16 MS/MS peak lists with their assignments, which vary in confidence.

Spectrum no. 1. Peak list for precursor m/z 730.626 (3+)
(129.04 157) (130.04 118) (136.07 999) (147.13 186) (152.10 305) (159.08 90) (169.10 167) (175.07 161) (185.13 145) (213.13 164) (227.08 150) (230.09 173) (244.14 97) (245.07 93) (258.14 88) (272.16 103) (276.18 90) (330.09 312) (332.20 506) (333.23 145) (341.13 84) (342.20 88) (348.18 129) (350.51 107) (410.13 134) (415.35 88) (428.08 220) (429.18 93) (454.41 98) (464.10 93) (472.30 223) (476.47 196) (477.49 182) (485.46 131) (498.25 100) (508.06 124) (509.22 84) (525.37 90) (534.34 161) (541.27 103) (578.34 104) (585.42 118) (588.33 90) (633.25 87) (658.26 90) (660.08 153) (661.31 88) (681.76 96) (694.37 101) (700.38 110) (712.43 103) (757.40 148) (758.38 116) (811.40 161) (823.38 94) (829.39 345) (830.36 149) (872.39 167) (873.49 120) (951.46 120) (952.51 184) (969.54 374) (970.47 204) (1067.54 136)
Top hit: ASLS(ph)PM(ox)DEPVPDSES(ph)PVEK [90%]; or ASLS(ph)PM(ox)DEPVPDS(ph)ESPVEK [5%]
Formula: C85H138N20O41P2S; Monoisotopic mass: 2188.8524 Da; Stretches of unproven order: A1-S2, S4-V10, P11-S15, P16-V17
Labelled peaks (top candidate):
147.13,y1
159.08,b2
244.14,a3
258.14,y2-H2O
272.16,b3
276.18,y2
341.13,b4-H3PO4
472.30,y4
534.34,y9(2+)
541.27,y5-H3PO4
700.38,b7-H3PO4
757.40,y7-H3PO4
829.39,b8-H3PO4
830.36,b8-H3PO4+i
872.39,y8-H3PO4
873.49,y8-H3PO4+i
969.54,y9-H3PO4
1067.54,y9

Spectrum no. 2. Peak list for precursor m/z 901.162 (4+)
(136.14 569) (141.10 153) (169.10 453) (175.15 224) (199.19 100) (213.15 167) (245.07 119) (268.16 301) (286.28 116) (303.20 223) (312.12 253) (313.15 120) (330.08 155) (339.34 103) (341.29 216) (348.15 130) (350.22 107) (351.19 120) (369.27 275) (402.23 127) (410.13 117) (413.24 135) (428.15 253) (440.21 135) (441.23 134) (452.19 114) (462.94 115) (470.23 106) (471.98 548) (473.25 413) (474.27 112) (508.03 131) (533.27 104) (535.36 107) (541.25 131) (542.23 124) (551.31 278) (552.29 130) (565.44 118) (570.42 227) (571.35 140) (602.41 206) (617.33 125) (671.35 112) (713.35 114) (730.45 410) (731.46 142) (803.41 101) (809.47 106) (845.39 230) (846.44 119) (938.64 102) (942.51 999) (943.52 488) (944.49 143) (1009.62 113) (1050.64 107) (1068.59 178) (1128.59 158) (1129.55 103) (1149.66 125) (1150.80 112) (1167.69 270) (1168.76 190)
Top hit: unidentified

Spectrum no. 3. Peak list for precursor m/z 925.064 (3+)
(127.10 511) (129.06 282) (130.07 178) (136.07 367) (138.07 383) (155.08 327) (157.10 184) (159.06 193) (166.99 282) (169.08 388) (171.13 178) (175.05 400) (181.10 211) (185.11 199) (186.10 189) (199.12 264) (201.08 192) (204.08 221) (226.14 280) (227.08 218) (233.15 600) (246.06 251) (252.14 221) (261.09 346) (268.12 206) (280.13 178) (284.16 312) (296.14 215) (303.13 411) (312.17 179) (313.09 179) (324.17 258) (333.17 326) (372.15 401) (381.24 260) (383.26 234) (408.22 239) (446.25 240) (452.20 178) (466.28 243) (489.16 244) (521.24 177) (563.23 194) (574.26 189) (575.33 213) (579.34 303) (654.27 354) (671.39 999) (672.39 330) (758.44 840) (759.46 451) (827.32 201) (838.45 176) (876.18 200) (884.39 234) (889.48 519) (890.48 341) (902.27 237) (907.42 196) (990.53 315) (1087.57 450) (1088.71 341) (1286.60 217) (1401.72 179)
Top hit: GPPEGSETM(ox)PYIDES(ph)PTMSPQLSAR [80%]; or GPPEGSETM(ox)PY(ph)IDESPTMSPQLSAR [5%]; or GPPEGS(ph)ETM(ox)PYIDESPTMSPQLSAR [5%]
Labelled peaks (top candidate):
127.10,a2
136.07,Y immonium
155.08,b2
157.10,y1-H2O
175.05,y1
246.06,y2
252.14,b3
333.17,y3
381.24,b4
446.25,y4
574.26,y5
654.27,b7
671.39,y6
672.39,y6+i
758.44,y7
759.46,y7+i
884.39,b9-H2O
889.48,y8
890.48,y8+i
902.27,b9
990.53,y9
1087.57,y10
1088.71,y10+i

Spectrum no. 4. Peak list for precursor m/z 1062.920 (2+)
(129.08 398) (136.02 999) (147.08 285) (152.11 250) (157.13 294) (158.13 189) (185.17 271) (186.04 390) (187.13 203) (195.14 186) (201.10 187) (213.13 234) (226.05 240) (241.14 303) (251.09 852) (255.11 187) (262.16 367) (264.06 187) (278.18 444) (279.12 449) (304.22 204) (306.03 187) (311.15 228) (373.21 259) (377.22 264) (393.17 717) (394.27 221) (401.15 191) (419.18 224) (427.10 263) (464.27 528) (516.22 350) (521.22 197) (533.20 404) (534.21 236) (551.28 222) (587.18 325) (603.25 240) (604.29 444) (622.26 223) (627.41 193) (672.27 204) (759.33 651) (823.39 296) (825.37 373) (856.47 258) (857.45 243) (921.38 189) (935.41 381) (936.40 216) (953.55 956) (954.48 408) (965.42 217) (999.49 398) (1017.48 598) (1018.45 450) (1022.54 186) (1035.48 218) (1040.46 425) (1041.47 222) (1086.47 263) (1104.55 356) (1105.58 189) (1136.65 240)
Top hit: DYNASASTIS(ph)PPSSM(ox)EEDK [60%]; or DYNASASTISPPSS(ph)M(ox)EEDK [15%]; or DYNASAST(ph)ISPPSSM(ox)EEDK [10%]; or DYNASASTISPPS(ph)SM(ox)EEDK [5%]
Labelled peaks (top candidate):
129.08,y1-H2O
136.02,Y immonium
147.08,y1
251.09,a2
262.16,y2
279.12,b2
373.21,y3-H2O
393.17,b3
394.27,b3+i
464.27,b4
533.20,b5-H2O
551.28,b5
604.29,b6-H2O
622.26,b6
823.39,y7-H2O
921.38,y8-NH3
1035.48,y9
1104.55,y10-H3PO4
1105.58,y10-H3PO4+i

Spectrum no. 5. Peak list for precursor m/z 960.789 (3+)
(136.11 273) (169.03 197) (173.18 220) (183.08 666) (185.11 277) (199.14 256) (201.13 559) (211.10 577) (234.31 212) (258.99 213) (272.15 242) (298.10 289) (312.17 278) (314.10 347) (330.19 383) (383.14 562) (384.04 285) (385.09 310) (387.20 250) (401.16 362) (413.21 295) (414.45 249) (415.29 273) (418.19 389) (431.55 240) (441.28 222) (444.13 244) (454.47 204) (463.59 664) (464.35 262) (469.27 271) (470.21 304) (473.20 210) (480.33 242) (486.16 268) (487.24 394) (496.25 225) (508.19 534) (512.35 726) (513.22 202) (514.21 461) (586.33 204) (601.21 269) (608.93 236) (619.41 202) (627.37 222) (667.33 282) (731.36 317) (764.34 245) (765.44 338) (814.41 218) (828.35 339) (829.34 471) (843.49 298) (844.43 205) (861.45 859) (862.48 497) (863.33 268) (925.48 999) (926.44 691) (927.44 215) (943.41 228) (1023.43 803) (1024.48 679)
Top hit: unidentified

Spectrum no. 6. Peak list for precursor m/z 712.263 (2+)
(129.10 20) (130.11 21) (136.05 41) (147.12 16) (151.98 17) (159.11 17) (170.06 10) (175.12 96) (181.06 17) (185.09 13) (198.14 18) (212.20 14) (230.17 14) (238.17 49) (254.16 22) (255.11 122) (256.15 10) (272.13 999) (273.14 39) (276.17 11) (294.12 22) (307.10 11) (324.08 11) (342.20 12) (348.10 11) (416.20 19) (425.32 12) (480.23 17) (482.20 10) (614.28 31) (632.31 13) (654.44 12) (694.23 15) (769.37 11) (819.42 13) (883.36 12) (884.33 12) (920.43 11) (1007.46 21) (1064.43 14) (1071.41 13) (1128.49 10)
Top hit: no reliable match

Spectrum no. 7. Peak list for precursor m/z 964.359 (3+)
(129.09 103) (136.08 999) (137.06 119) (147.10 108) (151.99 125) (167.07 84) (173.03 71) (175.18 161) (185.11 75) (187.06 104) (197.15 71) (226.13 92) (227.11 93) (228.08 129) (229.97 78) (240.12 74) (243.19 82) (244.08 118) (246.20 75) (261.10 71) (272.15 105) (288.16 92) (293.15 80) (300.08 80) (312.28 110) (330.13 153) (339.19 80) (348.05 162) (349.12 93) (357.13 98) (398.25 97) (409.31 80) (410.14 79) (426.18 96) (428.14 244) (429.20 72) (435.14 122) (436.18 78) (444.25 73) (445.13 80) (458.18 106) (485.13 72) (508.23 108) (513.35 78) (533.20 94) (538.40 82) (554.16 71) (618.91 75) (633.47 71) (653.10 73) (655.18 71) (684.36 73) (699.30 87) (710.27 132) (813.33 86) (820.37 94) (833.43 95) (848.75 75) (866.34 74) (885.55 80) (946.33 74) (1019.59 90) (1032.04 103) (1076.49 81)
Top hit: none found

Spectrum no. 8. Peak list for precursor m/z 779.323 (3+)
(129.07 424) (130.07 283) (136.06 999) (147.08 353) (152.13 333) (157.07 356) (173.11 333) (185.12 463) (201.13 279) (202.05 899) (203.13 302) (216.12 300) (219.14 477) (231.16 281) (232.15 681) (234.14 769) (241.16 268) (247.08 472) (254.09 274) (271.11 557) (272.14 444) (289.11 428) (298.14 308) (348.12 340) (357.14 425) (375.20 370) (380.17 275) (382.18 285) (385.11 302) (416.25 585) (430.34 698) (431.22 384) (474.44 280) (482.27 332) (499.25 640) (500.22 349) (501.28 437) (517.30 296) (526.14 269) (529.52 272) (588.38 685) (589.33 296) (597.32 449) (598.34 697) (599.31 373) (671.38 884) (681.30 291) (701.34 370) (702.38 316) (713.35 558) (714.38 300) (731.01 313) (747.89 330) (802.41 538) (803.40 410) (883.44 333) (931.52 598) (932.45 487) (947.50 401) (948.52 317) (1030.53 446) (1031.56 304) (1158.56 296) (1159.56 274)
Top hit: SNSLDDSTEDVQSM(ox)DVS(ph)PVSK [98%]
Formula: C89H147N24O45PS; Monoisotopic mass: 2334.9410 Da; Stretches of unproven order: S1-N2, L4-D5, D6-V16, P18-V19
Labelled peaks:
129.07,y1-H2O
147.08,y1
202.05,b2
234.14,y2
271.11,b3-H2O
289.11,b3
430.34,y4
474.44,y9-H3PO4(2+)
499.25,y5-H3PO4 or b5-H2O
517.30,b5
597.32,y5
598.34,y6-H3PO4
713.35,y7-H3PO4
714.38,y7-H3PO4+i
947.50,y9-H3PO4

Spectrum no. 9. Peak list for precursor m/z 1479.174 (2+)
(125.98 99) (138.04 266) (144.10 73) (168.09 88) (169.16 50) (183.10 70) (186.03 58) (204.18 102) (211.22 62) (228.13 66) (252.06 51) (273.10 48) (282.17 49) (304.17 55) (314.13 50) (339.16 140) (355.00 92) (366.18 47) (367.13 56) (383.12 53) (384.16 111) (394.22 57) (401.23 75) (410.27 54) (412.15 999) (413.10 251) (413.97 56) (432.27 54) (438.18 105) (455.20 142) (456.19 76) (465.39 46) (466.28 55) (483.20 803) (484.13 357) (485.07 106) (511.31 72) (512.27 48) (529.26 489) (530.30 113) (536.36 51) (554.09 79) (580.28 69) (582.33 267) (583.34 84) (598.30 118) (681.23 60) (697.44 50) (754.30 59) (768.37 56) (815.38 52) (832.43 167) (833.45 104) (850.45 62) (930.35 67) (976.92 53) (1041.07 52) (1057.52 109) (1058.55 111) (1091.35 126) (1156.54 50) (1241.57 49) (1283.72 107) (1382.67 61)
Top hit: not identified

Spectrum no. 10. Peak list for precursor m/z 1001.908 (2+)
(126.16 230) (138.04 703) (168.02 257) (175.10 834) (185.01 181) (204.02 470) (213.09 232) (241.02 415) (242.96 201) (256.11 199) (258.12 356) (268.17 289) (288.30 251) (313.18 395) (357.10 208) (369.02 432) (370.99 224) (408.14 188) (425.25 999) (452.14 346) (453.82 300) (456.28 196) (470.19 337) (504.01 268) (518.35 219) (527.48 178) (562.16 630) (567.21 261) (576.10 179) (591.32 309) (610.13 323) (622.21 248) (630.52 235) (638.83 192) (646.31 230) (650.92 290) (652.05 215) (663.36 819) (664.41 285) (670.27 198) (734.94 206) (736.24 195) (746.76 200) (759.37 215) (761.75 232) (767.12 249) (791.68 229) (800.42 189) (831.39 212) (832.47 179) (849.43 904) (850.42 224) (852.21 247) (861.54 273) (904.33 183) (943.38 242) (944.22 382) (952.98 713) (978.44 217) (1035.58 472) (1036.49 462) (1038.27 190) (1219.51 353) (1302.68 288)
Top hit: (-h2o)-EEQTDTS(ph)DGESVTHHIR [55%]; or (-h2o)-EEQTDT(ph)SDGESVTHHIR [25%]; or (-h2o)-EEQT(ph)DTSDGESVTHHIR [15%]
Labelled peaks (top candidate):
175.10,y1
213.09,a2
241.02,b2
288.30,y2
369.02,b3
408.14,y3-NH3
425.25,y3
452.14,b4-H2O
470.19,b4
518.35,y9(2+)
562.16,y4
567.21,b5-H2O
646.31,y5-NH3
663.36,y5
664.41,y5+i
831.39,y7-H2O
849.43,y7
850.42,y7+i
952.98,precursor-H3PO4(2+)
978.44,y8
1035.58,y9
1219.51,y11-H3PO4

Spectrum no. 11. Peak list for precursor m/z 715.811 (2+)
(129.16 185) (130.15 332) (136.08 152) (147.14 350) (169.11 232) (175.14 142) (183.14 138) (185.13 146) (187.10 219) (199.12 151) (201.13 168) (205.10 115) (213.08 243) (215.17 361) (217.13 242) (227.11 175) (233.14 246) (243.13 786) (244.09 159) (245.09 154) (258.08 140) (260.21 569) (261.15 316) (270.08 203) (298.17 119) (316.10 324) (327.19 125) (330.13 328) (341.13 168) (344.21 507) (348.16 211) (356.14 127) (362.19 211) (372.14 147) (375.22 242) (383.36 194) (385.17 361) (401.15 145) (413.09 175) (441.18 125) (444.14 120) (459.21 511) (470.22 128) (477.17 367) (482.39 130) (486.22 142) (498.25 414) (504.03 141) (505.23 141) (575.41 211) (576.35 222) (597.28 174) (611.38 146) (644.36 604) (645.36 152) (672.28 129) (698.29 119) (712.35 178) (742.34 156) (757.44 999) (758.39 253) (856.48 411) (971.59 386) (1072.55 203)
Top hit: (ac)-SMTDVLS(ph)AEDIK [99%]
Formula: C56H96N13O26PS; Monoisotopic mass: 1429.6048 Da; Stretches of unproven order: M2-T3, A8-E9
Labelled peaks:
129.16,y1-H2O
130.15,b1
147.14,y1
233.14,a2
243.13,b2-H2O
260.21,y2
344.21,b3-H2O
362.19,b3
375.22,y3
459.21,b4-H2O
477.17,b4
575.41,y5
576.35,b5
644.36,y6-H3PO4
645.36,y6-H3PO4+i
742.34,y6
757.44,y7-H3PO4
856.48,y8-H3PO4
971.59,y9-H3PO4
1072.55,y10-H3PO4

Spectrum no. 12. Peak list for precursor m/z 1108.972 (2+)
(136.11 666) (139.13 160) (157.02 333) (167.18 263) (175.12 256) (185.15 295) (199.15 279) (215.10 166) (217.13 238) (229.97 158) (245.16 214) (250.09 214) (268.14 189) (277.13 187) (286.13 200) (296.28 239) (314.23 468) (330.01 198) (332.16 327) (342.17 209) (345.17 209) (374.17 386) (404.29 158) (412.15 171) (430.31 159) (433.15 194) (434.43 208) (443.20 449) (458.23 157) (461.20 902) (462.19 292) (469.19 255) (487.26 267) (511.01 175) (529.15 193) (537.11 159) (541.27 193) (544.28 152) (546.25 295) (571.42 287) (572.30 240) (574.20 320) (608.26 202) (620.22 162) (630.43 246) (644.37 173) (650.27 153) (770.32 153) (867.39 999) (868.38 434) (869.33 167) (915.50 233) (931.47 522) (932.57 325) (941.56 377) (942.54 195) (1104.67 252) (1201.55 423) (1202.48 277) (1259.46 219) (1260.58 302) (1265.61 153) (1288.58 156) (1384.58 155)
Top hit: unidentified

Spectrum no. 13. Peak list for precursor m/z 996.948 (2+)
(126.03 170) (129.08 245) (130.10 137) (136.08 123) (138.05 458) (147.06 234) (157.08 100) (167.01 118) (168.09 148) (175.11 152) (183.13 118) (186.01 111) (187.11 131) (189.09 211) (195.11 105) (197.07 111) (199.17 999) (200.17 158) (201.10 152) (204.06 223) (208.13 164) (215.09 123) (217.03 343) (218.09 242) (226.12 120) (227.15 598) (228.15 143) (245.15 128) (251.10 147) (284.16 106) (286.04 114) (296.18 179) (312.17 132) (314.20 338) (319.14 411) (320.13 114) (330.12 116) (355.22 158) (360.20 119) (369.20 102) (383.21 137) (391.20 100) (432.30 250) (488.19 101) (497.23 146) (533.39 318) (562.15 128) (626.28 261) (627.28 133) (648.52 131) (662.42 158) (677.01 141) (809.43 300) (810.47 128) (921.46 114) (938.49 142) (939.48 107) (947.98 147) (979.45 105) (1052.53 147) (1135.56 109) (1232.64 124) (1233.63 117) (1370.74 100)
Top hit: LISESS(ph)PM(ox)NEFETLTAK [80%]; or LISES(ph)SPM(ox)NEFETLTAK [20%]
Labelled peaks (top candidate):
129.08,y1-H2O
147.06,y1
199.17,a2
218.09,y2
227.15,b2
296.18,b3-H2O
314.20,b3
319.14,y3
432.30,y4
533.39,y5
662.42,y6
809.43,y7
810.47,y7+i
921.46,y8-NH3
938.49,y8
939.48,y8+i
947.98,precursor-H3PO4(2+)
1052.53,y9

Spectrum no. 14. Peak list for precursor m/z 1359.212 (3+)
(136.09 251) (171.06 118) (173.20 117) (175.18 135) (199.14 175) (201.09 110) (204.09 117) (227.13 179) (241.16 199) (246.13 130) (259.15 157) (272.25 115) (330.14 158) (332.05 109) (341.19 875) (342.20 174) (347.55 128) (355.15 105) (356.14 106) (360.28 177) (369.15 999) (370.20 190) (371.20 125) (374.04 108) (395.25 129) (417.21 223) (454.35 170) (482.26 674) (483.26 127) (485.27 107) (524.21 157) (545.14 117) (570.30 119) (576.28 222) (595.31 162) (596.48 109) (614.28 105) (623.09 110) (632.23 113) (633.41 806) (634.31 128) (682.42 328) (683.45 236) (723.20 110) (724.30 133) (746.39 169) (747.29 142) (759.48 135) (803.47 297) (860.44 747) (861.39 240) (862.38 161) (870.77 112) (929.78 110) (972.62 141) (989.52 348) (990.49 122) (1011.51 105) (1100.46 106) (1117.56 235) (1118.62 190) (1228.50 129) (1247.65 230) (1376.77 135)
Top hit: not identified

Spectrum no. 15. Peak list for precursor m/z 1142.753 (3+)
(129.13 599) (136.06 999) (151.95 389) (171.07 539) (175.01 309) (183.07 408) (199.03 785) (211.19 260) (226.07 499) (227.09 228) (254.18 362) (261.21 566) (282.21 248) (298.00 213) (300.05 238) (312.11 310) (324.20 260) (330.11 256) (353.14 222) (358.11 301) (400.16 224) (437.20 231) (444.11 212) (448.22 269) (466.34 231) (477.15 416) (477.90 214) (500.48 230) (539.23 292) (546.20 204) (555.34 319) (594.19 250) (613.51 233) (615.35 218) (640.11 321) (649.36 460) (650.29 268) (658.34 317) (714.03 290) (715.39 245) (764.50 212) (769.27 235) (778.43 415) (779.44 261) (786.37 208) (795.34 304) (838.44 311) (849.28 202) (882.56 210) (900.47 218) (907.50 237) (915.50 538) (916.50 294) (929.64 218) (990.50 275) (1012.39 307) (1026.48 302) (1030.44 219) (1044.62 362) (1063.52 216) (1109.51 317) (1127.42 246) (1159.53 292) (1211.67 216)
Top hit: none found

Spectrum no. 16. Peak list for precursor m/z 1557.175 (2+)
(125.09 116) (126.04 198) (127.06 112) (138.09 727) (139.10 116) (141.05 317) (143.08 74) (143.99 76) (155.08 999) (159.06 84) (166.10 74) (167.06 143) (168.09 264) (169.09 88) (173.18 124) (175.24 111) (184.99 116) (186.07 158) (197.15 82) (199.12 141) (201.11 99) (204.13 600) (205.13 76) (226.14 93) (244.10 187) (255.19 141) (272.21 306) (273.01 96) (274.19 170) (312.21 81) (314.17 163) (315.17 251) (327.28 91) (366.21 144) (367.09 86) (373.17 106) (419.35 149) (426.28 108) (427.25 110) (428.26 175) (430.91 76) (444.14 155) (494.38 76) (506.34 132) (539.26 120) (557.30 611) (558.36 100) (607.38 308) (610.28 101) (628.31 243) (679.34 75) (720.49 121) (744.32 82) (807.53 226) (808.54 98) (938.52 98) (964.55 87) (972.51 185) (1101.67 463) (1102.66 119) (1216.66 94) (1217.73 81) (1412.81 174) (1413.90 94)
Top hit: (ac)-AAENEASQESALGAYS(ph)PVDYMSITSFPR [85%]; or (ac)-AAENEASQES(ph)ALGAYSPVDYMSITSFPR [10%]
Formula: C131H198N33O51PS; Monoisotopic mass: 3112.3373 Da; Stretches of unproven order: A1-E3, S7-E9, S10-S16, P17-V18
Labelled peaks (top candidate):
175.24,y1
255.19,y2-NH3
272.21,y2
314.17,b3
419.35,y3
428.26,b4
506.34,y4
539.26,b5-H2O
557.30,b5
558.36,b5+i
607.38,y5
610.28,b6-H2O
628.31,b6
720.49,y6
807.53,y7
808.54,y7+i
938.52,y8
972.51,b9
1101.67,y9
1102.66,y9+i
1216.66,y10
1217.73,y10+i
1412.81,y12
1413.90,y12+i

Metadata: Organism(s): Mus musculus. Instrument used: Orbitrap Fusion Lumos. Low-resolution MS/MS; allow 0.5 m/z on fragment masses.